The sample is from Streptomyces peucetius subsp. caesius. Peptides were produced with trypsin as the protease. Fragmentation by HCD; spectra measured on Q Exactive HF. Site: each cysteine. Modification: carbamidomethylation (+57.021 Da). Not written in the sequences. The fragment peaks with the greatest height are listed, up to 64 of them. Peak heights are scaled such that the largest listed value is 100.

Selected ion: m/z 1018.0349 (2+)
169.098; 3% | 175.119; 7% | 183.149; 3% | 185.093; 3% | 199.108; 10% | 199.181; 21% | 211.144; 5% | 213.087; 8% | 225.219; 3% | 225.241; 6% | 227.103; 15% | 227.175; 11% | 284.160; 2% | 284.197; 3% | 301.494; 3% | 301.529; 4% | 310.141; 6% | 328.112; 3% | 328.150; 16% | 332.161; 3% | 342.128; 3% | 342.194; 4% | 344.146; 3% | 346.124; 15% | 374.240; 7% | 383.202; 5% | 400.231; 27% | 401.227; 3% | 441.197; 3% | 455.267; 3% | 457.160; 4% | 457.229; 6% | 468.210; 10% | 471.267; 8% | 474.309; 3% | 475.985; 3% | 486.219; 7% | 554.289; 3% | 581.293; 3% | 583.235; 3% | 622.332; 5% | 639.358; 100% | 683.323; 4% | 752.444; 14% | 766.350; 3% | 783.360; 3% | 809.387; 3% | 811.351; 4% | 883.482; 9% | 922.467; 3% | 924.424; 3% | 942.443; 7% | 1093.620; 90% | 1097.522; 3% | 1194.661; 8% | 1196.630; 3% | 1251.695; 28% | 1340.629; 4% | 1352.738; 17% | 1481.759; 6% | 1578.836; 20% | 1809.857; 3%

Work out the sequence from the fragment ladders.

The precursor has m/z 1018.0349 and charge 2+, which gives a neutral mass of 2034.055 Da.

Reading the y ions from the C-terminus, with water plus a proton (19.018) as the start:
y1 175.119: +156.101 = R
y3 400.231: +225.112 = a mass that would fit P + Q
y4 471.267: +71.036 = A
y6 639.358: +168.091 = a mass that would fit A + P
y7 752.444: +113.086 = L/I
y8 883.482: +131.038 = M
y10 1093.620: +210.138 = a mass that would fit L/I + P
y11 1194.661: +101.041 = T
y12 1251.695: +57.034 = G
y13 1352.738: +101.043 = T
y15 1578.836: +226.098 = a mass that would fit E + P
Between the last y ion and the whole peptide (MH+): 456.23 = a gap that this step does not resolve

With a proton (1.007) as the starting point, the b ladder from the N-terminus reads:
b2 227.175: +226.168 = a gap consistent with L/I + L/I
b4 457.229: +230.054 = a gap consistent with D + D
b5 554.289: +97.060 = P
b6 683.323: +129.034 = E
b? 942.443: +259.120 = a mass that would fit K + M

Putting the steps together: <226.168><230.054>PETGT<210.138>ML<168.091>A<225.112>R. This is not a full sequence. Mass does not tell L from I, so L stands for either.

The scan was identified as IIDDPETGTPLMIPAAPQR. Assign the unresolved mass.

226.168: II, 226.168 by calculation
230.054: DD, 230.054 by calculation
210.138: PL, 210.137 by calculation
168.091: PA, 168.090 by calculation
225.112: PQ, 225.111 by calculation
Peptide mass: 2034.046 Da (calculated).

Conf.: almost certain, 99%
Explained peaks:
mz,ion
169.098,internal PA
175.119,y1
183.149,internal PL-CO
185.093,internal DP-CO
199.108,internal TP
199.181,a2
211.144,internal PL
213.087,internal DP
227.103,internal PE
227.175,b2
310.141,internal PET-H2O
328.112,internal DDP
328.150,internal PET
342.128,internal DPE
344.146,internal IDD
383.202,y3-NH3
400.231,y3
441.197,internal IDDP
455.267,internal PLMI
457.160,internal DDPE
457.229,b4
471.267,y4
486.219,internal PETGT
554.289,b5
622.332,y6-NH3
639.358,y6
683.323,b6
752.444,y7
883.482,y8
924.424,b9-H2O
942.443,b9
1093.620,y10
1194.661,y11
1251.695,y12
1352.738,y13
1578.836,y15